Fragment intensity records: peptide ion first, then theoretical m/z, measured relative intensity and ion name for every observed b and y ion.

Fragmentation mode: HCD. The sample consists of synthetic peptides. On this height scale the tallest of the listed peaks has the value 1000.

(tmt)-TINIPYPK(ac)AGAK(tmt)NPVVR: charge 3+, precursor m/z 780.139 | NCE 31
m/z 175.119 intensidad 230 "y1",
m/z 274.187 intensidad 40 "y2",
m/z 331.218 intensidad 170 "b1",
m/z 444.302 intensidad 230 "b2",
m/z 470.309 intensidad 90 "y4",
m/z 471.308 intensidad 50 "y6++",
m/z 535.338 intensidad 100 "y8++",
m/z 558.345 intensidad 480 "b3",
m/z 570.856 intensidad 110 "y9++",
m/z 584.352 intensidad 50 "y5",
m/z 671.429 intensidad 890 "b4",
m/z 704.435 intensidad 930 "y11++",
m/z 834.493 intensidad 1000 "y13++",
m/z 878.032 intensidad 100 "b12++",
m/z 891.035 intensidad 110 "y14++",
m/z 931.545 intensidad 330 "b6",
m/z 935.054 intensidad 120 "b13++",
m/z 948.057 intensidad 160 "y15++",
m/z 1004.599 intensidad 160 "y16++",
m/z 1033.114 intensidad 80 "b15++",
m/z 1069.668 intensidad 140 "y8",
m/z 1082.648 intensidad 150 "b16++",
m/z 1140.705 intensidad 170 "y9",
m/z 1310.811 intensidad 60 "y10",
m/z 1407.863 intensidad 180 "y11",
m/z 1667.979 intensidad 60 "y13"

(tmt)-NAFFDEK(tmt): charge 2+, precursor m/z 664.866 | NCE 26
m/z 344.213 intensidad 320 "b1",
m/z 376.276 intensidad 450 "y1",
m/z 415.250 intensidad 330 "b2",
m/z 505.318 intensidad 1000 "y2",
m/z 562.319 intensidad 210 "b3",
m/z 620.345 intensidad 110 "y3",
m/z 709.387 intensidad 140 "b4",
m/z 767.414 intensidad 230 "y4",
m/z 824.414 intensidad 750 "b5",
m/z 914.482 intensidad 170 "y5",
m/z 953.457 intensidad 150 "b6",
m/z 985.519 intensidad 200 "y6"

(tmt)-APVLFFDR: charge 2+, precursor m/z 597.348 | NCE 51
m/z 175.119 intensidad 1000 "y1",
m/z 290.146 intensidad 80 "y2",
m/z 301.207 intensidad 760 "b1",
m/z 398.260 intensidad 260 "b2",
m/z 437.214 intensidad 60 "y3",
m/z 497.328 intensidad 640 "b3",
m/z 584.283 intensidad 60 "y4",
m/z 610.413 intensidad 220 "b4",
m/z 697.367 intensidad 50 "y5",
m/z 757.481 intensidad 10 "b5",
m/z 796.435 intensidad 20 "y6",
m/z 893.488 intensidad 40 "y7"

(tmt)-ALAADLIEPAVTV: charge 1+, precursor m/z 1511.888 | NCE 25
m/z 414.291 intensidad 30 "b2",
m/z 485.328 intensidad 50 "b3",
m/z 486.292 intensidad 40 "y5",
m/z 556.366 intensidad 60 "b4",
m/z 671.393 intensidad 200 "b5",
m/z 784.477 intensidad 180 "b6",
m/z 897.561 intensidad 440 "b7",
m/z 1026.603 intensidad 1000 "b8",
m/z 1123.656 intensidad 30 "b9",
m/z 1194.693 intensidad 80 "b10",
m/z 1293.762 intensidad 220 "b11",
m/z 1394.809 intensidad 80 "b12"

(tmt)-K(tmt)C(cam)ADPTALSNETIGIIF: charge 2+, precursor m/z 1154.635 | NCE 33
m/z 279.170 intensidad 80 "y2",
m/z 587.428 intensidad 60 "b1",
m/z 658.376 intensidad 390 "b8++",
m/z 701.892 intensidad 200 "b9++",
m/z 747.459 intensidad 20 "b2",
m/z 758.913 intensidad 270 "b10++",
m/z 818.496 intensidad 50 "b3",
m/z 823.435 intensidad 770 "b11++",
m/z 873.958 intensidad 860 "b12++",
m/z 930.500 intensidad 230 "b13++",
m/z 933.523 intensidad 780 "b4",
m/z 959.011 intensidad 1000 "b14++",
m/z 993.525 intensidad 20 "y9",
m/z 1015.553 intensidad 130 "b15++",
m/z 1072.095 intensidad 40 "b16++",
m/z 1131.623 intensidad 60 "b6",
m/z 1202.660 intensidad 110 "b7",
m/z 1315.744 intensidad 110 "b8",
m/z 1402.776 intensidad 40 "b9",
m/z 1516.819 intensidad 20 "b10",
m/z 1645.862 intensidad 20 "b11",
m/z 1746.910 intensidad 10 "b12"

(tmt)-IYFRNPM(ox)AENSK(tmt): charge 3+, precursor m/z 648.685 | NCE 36
m/z 343.254 intensidad 700 "b1",
m/z 376.276 intensidad 533 "y1",
m/z 405.247 intensidad 867 "b4++",
m/z 462.269 intensidad 667 "b5++",
m/z 463.308 intensidad 567 "y2",
m/z 506.318 intensidad 500 "b2",
m/z 510.795 intensidad 67 "b6++",
m/z 511.263 intensidad 200 "y7++",
m/z 577.351 intensidad 933 "y3",
m/z 584.313 intensidad 100 "b7++",
m/z 653.386 intensidad 400 "b3",
m/z 684.353 intensidad 67 "b9++",
m/z 706.393 intensidad 600 "y4",
m/z 719.869 intensidad 67 "y10++",
m/z 777.430 intensidad 1000 "y5",
m/z 784.890 intensidad 33 "b11++",
m/z 801.401 intensidad 300 "y11++",
m/z 809.487 intensidad 100 "b4",
m/z 923.530 intensidad 133 "b5",
m/z 1021.519 intensidad 133 "y7",
m/z 1135.562 intensidad 33 "y8",
m/z 1367.698 intensidad 33 "b9"

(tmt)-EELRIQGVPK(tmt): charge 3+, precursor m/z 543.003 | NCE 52
m/z 237.168 intensidad 90 "y2++",
m/z 359.213 intensidad 550 "b1",
m/z 376.276 intensidad 530 "y1",
m/z 379.224 intensidad 150 "b4++",
m/z 435.766 intensidad 20 "b5++",
m/z 473.328 intensidad 1000 "y2",
m/z 488.255 intensidad 860 "b2",
m/z 499.795 intensidad 30 "b6++",
m/z 528.306 intensidad 70 "b7++",
m/z 570.377 intensidad 10 "y8++",
m/z 572.397 intensidad 20 "y3",
m/z 601.339 intensidad 240 "b3",
m/z 629.418 intensidad 40 "y4",
m/z 757.441 intensidad 30 "b4",
m/z 870.525 intensidad 40 "b5",
m/z 998.583 intensidad 20 "b6",
m/z 1055.605 intensidad 30 "b7"

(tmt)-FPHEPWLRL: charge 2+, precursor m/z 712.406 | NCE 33
m/z 288.203 intensidad 40 "y2",
m/z 370.700 intensidad 40 "b4++",
m/z 377.239 intensidad 1000 "b1",
m/z 419.226 intensidad 70 "b5++",
m/z 475.764 intensidad 30 "y7++",
m/z 512.266 intensidad 110 "b6++",
m/z 524.290 intensidad 170 "y8++",
m/z 568.808 intensidad 100 "b7++",
m/z 611.350 intensidad 120 "b3",
m/z 646.859 intensidad 200 "b8++",
m/z 684.419 intensidad 650 "y5",
m/z 740.393 intensidad 510 "b4",
m/z 813.462 intensidad 80 "y6",
m/z 950.521 intensidad 60 "y7",
m/z 1023.525 intensidad 40 "b6",
m/z 1047.573 intensidad 930 "y8",
m/z 1136.609 intensidad 20 "b7"

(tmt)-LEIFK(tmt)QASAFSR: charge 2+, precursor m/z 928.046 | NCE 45
m/z 175.119 intensidad 350 "y1",
m/z 262.151 intensidad 70 "y2",
m/z 343.254 intensidad 410 "b1",
m/z 409.219 intensidad 70 "y3",
m/z 472.297 intensidad 1000 "b2",
m/z 480.257 intensidad 70 "y4",
m/z 562.325 intensidad 140 "y8++",
m/z 567.289 intensidad 80 "y5",
m/z 585.381 intensidad 350 "b3",
m/z 609.387 intensidad 60 "b6++",
m/z 638.326 intensidad 90 "y6",
m/z 644.905 intensidad 30 "b7++",
m/z 688.421 intensidad 50 "b8++",
m/z 732.449 intensidad 190 "b4",
m/z 766.384 intensidad 70 "y7",
m/z 1123.642 intensidad 30 "y8",
m/z 1270.711 intensidad 30 "y9"

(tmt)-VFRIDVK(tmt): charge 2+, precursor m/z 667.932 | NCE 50
m/z 329.239 intensidad 1000 "b1",
m/z 376.276 intensidad 350 "y1",
m/z 430.763 intensidad 30 "b5++",
m/z 475.344 intensidad 320 "y2",
m/z 476.307 intensidad 350 "b2",
m/z 632.408 intensidad 240 "b3",
m/z 703.455 intensidad 60 "y4",
m/z 745.492 intensidad 70 "b4",
m/z 860.519 intensidad 340 "b5"